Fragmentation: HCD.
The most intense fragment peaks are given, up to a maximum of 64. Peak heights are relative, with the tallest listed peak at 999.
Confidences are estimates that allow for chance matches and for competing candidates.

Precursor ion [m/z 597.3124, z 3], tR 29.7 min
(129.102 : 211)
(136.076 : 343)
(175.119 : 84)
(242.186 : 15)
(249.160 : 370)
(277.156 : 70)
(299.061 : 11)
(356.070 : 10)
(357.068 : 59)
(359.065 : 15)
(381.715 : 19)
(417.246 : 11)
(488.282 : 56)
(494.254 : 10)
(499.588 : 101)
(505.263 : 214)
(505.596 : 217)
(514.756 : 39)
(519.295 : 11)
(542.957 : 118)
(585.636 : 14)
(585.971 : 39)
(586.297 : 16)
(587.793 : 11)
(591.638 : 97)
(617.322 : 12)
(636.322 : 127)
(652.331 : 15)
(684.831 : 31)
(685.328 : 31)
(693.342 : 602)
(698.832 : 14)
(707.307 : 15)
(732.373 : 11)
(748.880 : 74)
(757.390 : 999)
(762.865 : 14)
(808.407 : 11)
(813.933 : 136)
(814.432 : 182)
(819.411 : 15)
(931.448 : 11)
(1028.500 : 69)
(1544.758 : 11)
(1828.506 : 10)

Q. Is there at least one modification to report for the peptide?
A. No reportable modification.

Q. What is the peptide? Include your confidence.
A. YIKNSRPEANEALER (0.99)

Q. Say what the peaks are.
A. 136.076 [imm. Y]; 175.119 [y1]; 242.186 [int IK]; 249.160 [a2]; 277.156 [b2]; 381.715 [b6(2+)]; 417.246 [y3]; 488.282 [y4]; 505.263 [y13(3+)]; 505.596 [y13(3+) isotope]; 514.756 [y9(2+)]; 519.295 [b4]; 542.957 [y14(3+)]; 591.638 [p-NH3(3+)]; 617.322 [y5]; 636.322 [y11(2+)]; 684.831 [y12-NH3(2+)]; 685.328 [y12-NH3(2+) isotope]; 693.342 [y12(2+)]; 748.880 [y13-NH3(2+)]; 757.390 [y13(2+)]; 808.407 [b14(2+)]; 813.933 [y14(2+)]; 814.432 [y14(2+) isotope]; 931.448 [y8]; 1028.500 [y9]